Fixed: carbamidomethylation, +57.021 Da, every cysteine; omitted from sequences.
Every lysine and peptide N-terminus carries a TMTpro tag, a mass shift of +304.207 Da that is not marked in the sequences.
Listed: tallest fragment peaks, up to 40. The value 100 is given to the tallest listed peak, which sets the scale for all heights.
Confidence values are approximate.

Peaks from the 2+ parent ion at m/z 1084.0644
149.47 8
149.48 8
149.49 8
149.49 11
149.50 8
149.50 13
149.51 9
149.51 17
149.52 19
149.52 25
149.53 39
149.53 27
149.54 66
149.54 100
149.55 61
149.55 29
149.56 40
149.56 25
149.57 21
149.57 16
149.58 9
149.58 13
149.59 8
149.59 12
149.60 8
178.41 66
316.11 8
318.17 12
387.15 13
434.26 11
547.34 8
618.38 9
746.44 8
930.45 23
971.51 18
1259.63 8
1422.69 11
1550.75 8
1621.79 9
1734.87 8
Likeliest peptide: ELAQYASEPSEQELLR
How sure: 80%
Labelled peaks: b1 = 434.26, b2 = 547.34, b3 = 618.38, b4 = 746.44, y8 = 971.51

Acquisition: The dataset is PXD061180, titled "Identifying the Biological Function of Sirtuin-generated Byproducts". The origin of the sample is Homo sapiens. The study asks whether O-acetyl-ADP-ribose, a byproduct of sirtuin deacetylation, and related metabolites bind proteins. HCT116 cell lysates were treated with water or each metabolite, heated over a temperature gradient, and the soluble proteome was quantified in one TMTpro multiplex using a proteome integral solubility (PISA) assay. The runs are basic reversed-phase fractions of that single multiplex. Cleaved with trypsin. The spectra come from Orbitrap Fusion Lumos, and fragmentation was by HCD.